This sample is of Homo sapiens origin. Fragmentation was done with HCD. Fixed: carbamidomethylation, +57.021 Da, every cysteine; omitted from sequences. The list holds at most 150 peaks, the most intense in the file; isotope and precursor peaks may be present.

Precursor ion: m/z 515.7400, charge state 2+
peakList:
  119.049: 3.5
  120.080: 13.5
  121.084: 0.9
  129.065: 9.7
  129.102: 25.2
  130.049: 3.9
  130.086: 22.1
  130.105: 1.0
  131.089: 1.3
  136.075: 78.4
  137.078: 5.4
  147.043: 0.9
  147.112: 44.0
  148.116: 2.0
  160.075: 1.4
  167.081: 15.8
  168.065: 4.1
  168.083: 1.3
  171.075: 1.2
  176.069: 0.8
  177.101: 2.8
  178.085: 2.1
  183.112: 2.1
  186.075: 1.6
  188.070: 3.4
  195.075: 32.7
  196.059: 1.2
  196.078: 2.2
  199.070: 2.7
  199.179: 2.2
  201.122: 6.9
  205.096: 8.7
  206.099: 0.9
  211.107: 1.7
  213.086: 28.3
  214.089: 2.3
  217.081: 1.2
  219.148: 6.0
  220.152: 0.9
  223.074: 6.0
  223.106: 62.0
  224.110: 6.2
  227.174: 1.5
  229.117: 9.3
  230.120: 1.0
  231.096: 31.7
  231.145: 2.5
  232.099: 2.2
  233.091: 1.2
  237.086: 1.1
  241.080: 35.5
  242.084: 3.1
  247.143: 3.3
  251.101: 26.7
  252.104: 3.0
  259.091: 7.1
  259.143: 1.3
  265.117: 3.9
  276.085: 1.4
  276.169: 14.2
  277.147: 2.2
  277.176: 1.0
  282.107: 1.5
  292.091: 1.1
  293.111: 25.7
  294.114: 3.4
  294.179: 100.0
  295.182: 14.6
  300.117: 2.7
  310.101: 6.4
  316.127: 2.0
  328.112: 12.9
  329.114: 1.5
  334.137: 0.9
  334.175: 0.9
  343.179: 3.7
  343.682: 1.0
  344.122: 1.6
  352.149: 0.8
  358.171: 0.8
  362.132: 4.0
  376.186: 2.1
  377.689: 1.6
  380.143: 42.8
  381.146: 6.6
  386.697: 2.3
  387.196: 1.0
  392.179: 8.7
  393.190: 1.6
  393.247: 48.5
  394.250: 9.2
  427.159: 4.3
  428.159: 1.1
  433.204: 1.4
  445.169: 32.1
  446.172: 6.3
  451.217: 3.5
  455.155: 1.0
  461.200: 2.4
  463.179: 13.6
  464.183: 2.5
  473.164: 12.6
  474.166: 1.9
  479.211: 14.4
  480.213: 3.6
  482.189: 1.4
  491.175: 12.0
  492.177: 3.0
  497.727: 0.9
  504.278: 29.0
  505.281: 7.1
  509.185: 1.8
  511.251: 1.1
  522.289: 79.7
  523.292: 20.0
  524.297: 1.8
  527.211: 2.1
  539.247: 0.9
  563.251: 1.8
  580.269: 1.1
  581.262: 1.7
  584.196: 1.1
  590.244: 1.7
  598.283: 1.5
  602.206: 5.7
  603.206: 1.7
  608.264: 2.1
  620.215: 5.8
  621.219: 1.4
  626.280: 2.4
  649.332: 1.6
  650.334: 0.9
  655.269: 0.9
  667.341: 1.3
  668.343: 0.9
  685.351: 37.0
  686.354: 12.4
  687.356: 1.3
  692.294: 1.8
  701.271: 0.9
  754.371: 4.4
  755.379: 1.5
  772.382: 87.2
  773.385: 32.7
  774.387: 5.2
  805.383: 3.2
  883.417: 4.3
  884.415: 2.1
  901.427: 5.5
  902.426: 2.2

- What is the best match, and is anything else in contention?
  1. EESYEVFK [0.99]

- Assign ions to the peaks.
  y(1): 147.112
y(2): 294.179
y(3): 393.247
y(4): 522.289
y(5): 685.351
y(5)++: 343.179
y(6): 772.382
y(6)++: 386.697
y(7): 901.427
y(7)++: 451.217
b(2): 259.091
b(4): 509.185
y(1)-H2O: 129.102
y(1)-NH3: 130.086
y(2)-H2O: 276.169
y(4)-H2O: 504.278
y(5)-H2O: 667.341
y(5)-H2O++: 334.175
y(6)-H2O: 754.371
y(6)-H2O++: 377.689
y(7)-H2O: 883.417
b(2)-H2O: 241.080
b(3)-H2O: 328.112
b(4)-H2O: 491.175
b(5)-H2O: 620.215
a(2): 231.096
int. ES-H2O: 199.070
int. EV-CO: 201.122
int. EV-H2O: 211.107
int. ES: 217.081
int. VF-CO: 219.148
int. SY-CO: 223.106
int. EV: 229.117
int. SY-H2O: 233.091
int. VF: 247.143
int. SY: 251.101
int. YE-CO: 265.117
int. YE: 293.111
int. EVF-H2O: 358.171
int. ESY-H2O: 362.132
int. EVF: 376.186
int. ESY: 380.143
int. YEV: 392.179
int. SYEV: 479.211
int. YEVF: 539.247
Imm-F: 120.080
Imm-Y: 136.075
Imm-F M+1: 121.084
y(1)-H2O M+1: 130.105
y(1)-NH3 M+1: 131.089
Imm-Y M+1: 137.078
y(1) M+1: 148.116
int. VF-CO M+1: 220.152
int. SY-CO M+1: 224.110
int. EV M+1: 230.120
a(2) M+1: 232.099
b(2)-H2O M+1: 242.084
int. SY M+1: 252.104
int. YE M+1: 294.114
y(2) M+1: 295.182
b(3)-H2O M+1: 329.114
y(5)++ M+1: 343.682
int. ESY M+1: 381.146
y(6)++ M+1: 387.196
y(3) M+1: 394.250
int. SYEV M+1: 480.213
b(4)-H2O M+1: 492.177
y(4)-H2O M+1: 505.281
y(4) M+1: 523.292
y(4) M+2: 524.297
b(5)-H2O M+1: 621.219
y(5)-H2O M+1: 668.343
y(5) M+1: 686.354
y(5) M+2: 687.356
y(6)-H2O M+1: 755.379
y(6) M+1: 773.385
y(6) M+2: 774.387
y(7)-H2O M+1: 884.415
y(7) M+1: 902.426

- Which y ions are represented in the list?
  y1, y2, y3, y4, y5, y6 and y7.